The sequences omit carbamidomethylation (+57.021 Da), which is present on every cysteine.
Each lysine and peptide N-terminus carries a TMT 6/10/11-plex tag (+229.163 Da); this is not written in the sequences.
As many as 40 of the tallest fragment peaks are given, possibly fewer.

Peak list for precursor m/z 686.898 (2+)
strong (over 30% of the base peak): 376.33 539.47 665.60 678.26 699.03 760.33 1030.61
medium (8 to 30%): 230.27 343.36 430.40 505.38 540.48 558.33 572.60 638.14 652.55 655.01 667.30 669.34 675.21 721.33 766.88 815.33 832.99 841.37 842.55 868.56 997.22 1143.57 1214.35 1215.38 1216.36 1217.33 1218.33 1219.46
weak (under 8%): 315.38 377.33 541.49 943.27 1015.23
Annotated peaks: 1030.61 y(6), 376.33 y(1), 678.26 p-H2O 2+, 815.33 y(4), 652.55 y(3), 558.33 b(3), 343.36 b(1), 868.56 b(5), 721.33 b(4), 505.38 y(2), 430.40 b(2), 377.33 y(1) isotope, 943.27 y(5), 315.38 a(1)
Likeliest peptide: LSQYFEK
Match confidence: firm, 99%
Other contenders: none close
Monoisotopic mass: 1371.7804 Da
Explained intensity: 29%
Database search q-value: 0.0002
Protein match: Bridge-like lipid transfer protein family member 3A (BLTP3A, Q6BDS2)
Position in protein: 310-316
Measured neutral mass: 1371.781 Da

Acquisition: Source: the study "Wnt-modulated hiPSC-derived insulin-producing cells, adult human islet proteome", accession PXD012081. Sample source (organism): Homo sapiens. Sample details: run type: fraction series; material: hiPSC-derived pancreatic endocrine cells and adult pancreatic islets (mixed in TMT pool); extract: basic pH reversed-phase peptide fraction. enzyme=trypsin. Acquisition details: instrument Orbitrap Fusion, fragmentation CID. Fragment m/z values are accurate only to about 0.5.